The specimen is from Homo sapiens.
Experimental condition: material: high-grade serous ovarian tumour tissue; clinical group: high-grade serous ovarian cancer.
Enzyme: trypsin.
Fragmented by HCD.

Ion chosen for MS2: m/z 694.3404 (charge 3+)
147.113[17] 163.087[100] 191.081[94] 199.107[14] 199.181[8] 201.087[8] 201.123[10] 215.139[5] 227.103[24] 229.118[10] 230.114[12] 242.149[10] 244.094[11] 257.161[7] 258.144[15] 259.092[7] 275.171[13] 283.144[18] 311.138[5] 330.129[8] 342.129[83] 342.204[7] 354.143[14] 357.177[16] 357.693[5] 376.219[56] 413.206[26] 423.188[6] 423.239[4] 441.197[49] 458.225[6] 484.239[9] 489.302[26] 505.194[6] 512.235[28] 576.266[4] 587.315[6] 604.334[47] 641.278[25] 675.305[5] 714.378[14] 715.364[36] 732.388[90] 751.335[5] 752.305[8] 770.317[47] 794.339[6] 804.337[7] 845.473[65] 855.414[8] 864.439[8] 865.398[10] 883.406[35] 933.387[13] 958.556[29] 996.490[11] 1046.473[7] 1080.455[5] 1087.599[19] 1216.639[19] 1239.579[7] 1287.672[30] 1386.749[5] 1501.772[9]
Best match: [Carbamyl]-FYPEDVAEELIQDITQK
Certainty: high, 99%
Modified residues: carbamylation on the N-terminus | Bonds covered: 15 of 16 | Neutral mass: 2079.999 Da
Fragment matches: [(163.087, "a1"), (191.081, "b1"), (732.388, "y6"), (342.129, "int. PED"), (845.473, "y7"), (376.219, "y3"), (441.197, "int. PEDV"), (604.334, "y5"), (715.364, "y6-NH3"), (1287.672, "y11"), (958.556, "y8"), (512.235, "int. PEDVA"), (489.302, "y4"), (641.278, "int. PEDVAE"), (227.103, "int. PE"), (1216.639, "y10"), (1087.599, "y9"), (147.113, "y1"), (357.177, "int. IQD"), (258.144, "y2-NH3"), (714.378, "y6-H2O"), (199.107, "int. PE-CO"), (354.143, "b2"), (275.171, "y2"), (230.114, "int. TQ"), (244.094, "int. QD"), (201.123, "int. DI-CO"), (229.118, "int. DI"), (242.149, "int. IQ"), (1501.772, "y13"), (864.439, "y15²⁺"), (201.087, "int. AE"), (330.129, "int. AEE"), (257.161, "y2-H2O"), (259.092, "int. EE"), (505.194, "int. YPED"), (794.339, "b6"), (458.225, "int. QDIT"), (215.139, "int. IT"), (1386.749, "y12"), (357.693, "y6-H2O²⁺"), (423.239, "y7²⁺")]